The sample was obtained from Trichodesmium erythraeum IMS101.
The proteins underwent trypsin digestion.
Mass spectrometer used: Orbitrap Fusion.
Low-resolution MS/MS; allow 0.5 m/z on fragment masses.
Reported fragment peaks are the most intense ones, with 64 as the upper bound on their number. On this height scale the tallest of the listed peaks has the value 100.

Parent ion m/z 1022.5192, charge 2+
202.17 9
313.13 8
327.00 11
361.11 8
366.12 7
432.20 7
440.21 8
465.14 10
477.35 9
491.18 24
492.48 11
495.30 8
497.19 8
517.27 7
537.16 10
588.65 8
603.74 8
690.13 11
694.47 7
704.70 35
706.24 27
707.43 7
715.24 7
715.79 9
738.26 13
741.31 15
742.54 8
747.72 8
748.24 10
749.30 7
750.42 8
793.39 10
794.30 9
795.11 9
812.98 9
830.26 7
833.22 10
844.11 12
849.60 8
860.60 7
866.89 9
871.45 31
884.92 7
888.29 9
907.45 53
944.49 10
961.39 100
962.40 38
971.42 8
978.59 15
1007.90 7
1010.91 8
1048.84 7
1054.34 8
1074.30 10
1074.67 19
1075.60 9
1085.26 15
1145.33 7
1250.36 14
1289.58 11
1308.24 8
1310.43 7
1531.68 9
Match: LVGGSVNQSQLPASSQGSAEK 90%
Elemental formula: C84H142N26O33
Precursor error: +0.3 ppm
Backbone bonds with an ion: 8 of 20
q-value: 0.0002
Measured neutral mass: 2043.024 Da
Residues the ladder does not order: L1-G4, S5-V6, N7-Q8, S9-Q10, P12-A13, S15-Q16, G17-K21
Fragment assignments:
m/z 491.18: y5
m/z 706.24: y7
m/z 793.39: y8
m/z 961.39: y10
m/z 1074.67: y11
m/z 1289.58: y13
m/z 1531.68: y15
m/z 327.00: b4
m/z 907.45: y19-18^2
m/z 495.30: b6-18
m/z 738.26: b8-17
m/z 707.43: y7 isotope
m/z 962.40: y10 isotope
m/z 1075.60: y11 isotope